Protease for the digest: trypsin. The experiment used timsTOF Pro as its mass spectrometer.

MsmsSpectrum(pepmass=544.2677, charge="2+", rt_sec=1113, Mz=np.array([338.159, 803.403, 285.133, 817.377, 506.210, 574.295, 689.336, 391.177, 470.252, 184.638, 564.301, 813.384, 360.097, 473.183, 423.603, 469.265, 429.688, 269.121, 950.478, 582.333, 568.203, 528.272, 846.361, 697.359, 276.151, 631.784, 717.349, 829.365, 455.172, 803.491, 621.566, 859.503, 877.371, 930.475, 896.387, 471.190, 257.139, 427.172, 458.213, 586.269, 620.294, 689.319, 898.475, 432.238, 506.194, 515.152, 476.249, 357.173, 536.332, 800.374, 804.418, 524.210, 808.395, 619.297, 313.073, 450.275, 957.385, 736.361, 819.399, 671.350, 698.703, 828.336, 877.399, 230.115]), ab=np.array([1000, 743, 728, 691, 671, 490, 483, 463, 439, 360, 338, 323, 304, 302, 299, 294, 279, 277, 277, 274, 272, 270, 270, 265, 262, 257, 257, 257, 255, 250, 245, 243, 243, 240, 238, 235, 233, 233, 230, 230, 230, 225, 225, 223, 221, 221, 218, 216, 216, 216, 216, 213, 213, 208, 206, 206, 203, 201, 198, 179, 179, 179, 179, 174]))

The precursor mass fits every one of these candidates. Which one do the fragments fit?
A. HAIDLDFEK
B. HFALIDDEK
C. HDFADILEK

Option: B; peptide: HFALIDDEK.

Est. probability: 0.99
Explained peaks: {"y2": 276.151, "y3": 391.177, "y4": 506.210, "y5": 619.297, "y7": 803.403, "y8": 950.478, "b2": 285.133, "b4": 469.265, "b5": 582.333, "b6": 697.359, "b3-H2O": 338.159, "a2": 257.139, "internal-IDDE": 473.183}